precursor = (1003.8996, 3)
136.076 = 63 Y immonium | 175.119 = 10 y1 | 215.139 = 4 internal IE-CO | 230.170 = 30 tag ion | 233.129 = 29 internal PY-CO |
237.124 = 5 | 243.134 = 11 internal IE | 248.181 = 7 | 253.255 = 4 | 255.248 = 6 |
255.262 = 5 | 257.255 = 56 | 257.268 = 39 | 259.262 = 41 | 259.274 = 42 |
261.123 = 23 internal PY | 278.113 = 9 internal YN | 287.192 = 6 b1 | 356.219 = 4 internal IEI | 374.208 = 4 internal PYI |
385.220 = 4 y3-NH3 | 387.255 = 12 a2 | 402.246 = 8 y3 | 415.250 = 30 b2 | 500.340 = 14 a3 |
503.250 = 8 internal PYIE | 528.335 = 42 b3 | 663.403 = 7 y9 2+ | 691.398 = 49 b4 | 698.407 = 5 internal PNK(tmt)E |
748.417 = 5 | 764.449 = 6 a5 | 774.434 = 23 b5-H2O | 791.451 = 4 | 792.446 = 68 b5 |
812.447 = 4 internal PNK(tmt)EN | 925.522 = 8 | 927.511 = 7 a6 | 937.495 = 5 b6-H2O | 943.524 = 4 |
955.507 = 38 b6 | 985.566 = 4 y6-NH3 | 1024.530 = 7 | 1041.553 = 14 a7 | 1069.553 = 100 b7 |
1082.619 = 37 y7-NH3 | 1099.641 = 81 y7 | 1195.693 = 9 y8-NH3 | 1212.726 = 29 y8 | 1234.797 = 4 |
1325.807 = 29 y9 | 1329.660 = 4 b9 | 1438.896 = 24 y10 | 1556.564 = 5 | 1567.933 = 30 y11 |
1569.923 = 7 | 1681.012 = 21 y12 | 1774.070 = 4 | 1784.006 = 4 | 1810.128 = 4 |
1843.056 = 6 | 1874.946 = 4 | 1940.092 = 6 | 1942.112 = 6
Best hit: (tmt)-GQLYTYNPYIEIIIPNK(tmt)ENIR
Reliability: almost certain, 99%
Molecular formula: C134[13C]8H223N31[15N]2O38; Calculated monoisotopic mass: 3008.6741 Da; Bonds covered: 15 of 20; Protein: Vitellogenin domain-containing protein (MGAL_10B076141, A0A8B6HLJ4); Position in protein: 1077-1097; Neutral mass: 3008.677 Da; Residues the ladder does not order: P8-Y9, P15-E18, N19-I20

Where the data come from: Sample origin: Mytilus galloprovincialis. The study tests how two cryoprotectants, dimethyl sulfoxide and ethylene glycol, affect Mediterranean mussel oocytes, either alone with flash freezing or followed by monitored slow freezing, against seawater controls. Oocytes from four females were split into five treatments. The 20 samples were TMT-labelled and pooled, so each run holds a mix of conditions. The sample: material: oocytes; multiplexed conditions: seawater control, DMSO 1.5 M, ethylene glycol 1.5 M, each cryoprotectant with flash freezing or monitored slow freezing; fraction: 8. The proteins had been digested by trypsin. Spectra were acquired on LTQ Orbitrap Elite.